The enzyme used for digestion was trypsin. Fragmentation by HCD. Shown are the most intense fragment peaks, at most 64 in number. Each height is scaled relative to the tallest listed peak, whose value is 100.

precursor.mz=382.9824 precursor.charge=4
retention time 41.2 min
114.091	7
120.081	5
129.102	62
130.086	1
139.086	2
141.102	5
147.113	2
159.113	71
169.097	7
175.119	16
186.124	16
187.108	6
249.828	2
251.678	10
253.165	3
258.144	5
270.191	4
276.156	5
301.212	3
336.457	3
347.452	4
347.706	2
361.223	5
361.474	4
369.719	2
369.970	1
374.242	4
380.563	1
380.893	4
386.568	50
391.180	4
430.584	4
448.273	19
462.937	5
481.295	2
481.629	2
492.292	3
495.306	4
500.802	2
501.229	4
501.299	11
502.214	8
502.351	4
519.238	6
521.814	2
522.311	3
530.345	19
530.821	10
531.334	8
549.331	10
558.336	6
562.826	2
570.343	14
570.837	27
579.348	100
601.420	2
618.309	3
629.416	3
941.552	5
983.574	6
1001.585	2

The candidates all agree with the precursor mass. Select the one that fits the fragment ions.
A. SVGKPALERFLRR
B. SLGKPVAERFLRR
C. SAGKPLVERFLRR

Option A. Number of matched b and y ions: 10 for A, 5 for B and 4 for C.

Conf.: 99%
Ion assignments: y1 (175.119) | y5++ (374.242) | y5+++ (249.828) | y7++ (495.306) | y8++ (530.821) | y9++ (579.348) | y9+++ (386.568) | y11+++ (448.273) | y11++++ (336.457) | y12+++ (481.295) | y12++++ (361.223) | b2 (187.108) | y8-H2O++ (521.814) | y9-H2O++ (570.343) | y9-NH3++ (570.837) | b2-H2O (169.097) | a2 (159.113) | GK internal (186.124) | LR internal (270.191) | F immonium (120.081) | y12++++ 13C (361.474) | y12+++ 13C (481.629)